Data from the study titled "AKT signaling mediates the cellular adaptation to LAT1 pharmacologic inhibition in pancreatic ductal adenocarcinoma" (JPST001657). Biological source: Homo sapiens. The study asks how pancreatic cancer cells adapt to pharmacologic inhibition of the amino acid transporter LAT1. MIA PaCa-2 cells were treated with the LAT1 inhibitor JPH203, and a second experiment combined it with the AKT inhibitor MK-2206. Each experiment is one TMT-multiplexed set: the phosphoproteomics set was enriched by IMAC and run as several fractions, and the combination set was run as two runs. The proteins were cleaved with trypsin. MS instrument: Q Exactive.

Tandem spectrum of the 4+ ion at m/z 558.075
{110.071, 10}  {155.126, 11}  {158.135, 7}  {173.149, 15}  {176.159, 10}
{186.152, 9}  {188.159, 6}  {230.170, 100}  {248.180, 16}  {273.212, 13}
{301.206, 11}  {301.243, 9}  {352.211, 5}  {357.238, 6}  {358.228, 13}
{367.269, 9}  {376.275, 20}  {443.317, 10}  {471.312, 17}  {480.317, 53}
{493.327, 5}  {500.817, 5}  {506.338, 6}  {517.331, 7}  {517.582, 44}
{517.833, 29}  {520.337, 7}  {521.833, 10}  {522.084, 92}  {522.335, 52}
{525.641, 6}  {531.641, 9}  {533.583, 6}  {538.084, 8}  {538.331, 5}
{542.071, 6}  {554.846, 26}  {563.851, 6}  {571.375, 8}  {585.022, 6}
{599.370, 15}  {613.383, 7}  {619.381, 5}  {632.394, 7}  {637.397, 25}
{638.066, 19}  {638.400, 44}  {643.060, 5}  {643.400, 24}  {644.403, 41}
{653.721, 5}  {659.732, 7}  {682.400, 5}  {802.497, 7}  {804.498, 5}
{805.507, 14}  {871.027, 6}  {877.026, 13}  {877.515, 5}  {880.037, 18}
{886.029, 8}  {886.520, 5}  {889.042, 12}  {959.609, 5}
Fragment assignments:
376.28	y1
367.27	y2++
480.32	y4++
301.21	b1
358.23	b2
471.31	b3
599.37	b4
273.21	a1
443.32	a3
571.38	a4
533.58	prec-H3PO4++++
230.17	intact tag
Putative peptide: [TMT6plex]-AGLQM[Oxidation]K[TMT6plex]S[Phospho]PEK[TMT6plex]K[TMT6plex]
P(correct): 0.99
Other possibilities: none close
Modifications: a TMT 6/10/11-plex tag on the N-terminus, oxidation on M5, a TMT 6/10/11-plex tag on K6, phosphorylation on S7, a TMT 6/10/11-plex tag on K10 and a TMT 6/10/11-plex tag on K11 | Calculated mass: 2228.2775 Da | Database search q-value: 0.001 | Protein: Pygopus homolog 2 (PYGO2, Q9BRQ0) | Protein positions: 34-44 | Stretches of unproven order: M5-S7, P8-E9